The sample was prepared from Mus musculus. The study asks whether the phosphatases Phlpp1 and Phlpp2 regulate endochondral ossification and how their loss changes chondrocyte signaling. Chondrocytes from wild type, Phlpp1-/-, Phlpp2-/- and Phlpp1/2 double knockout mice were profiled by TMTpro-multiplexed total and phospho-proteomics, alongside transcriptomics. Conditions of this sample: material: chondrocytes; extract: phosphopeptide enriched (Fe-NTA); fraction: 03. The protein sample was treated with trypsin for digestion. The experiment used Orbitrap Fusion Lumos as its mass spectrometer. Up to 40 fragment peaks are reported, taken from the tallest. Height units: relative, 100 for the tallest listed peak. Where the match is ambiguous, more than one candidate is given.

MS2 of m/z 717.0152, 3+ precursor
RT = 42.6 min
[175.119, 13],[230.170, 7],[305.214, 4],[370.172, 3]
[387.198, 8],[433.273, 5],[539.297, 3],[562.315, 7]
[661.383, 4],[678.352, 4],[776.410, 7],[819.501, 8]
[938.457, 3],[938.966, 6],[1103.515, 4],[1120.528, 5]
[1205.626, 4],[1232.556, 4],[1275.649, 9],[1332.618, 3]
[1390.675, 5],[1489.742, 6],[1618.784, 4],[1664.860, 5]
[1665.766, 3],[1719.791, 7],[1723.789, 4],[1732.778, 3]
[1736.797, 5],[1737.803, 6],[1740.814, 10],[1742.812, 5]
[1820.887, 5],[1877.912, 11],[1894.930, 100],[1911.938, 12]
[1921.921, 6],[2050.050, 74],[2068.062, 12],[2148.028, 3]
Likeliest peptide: (+304.21)-QEVDS(+79.97)EEEK(+304.21)PDR
Assignment confidence: very high, 99%
Calculated monoisotopic mass: 2148.0233 Da
Matched intensity: 27%
Bond coverage: 8 of 11
Assigned peaks: y1 175.119, y8-98 1275.649, y4 819.501, y3 387.198, b4 776.410, b2 562.315, y10-98 1489.742, b11-98^2 938.966, y9-98 1390.675, b1 433.273, b9-98 1664.860, b3 661.383, whole tag 305.214, b8-98 1232.556, y11-98 1618.784, b7-98 1103.515, y6^2 539.297, y3-17 370.172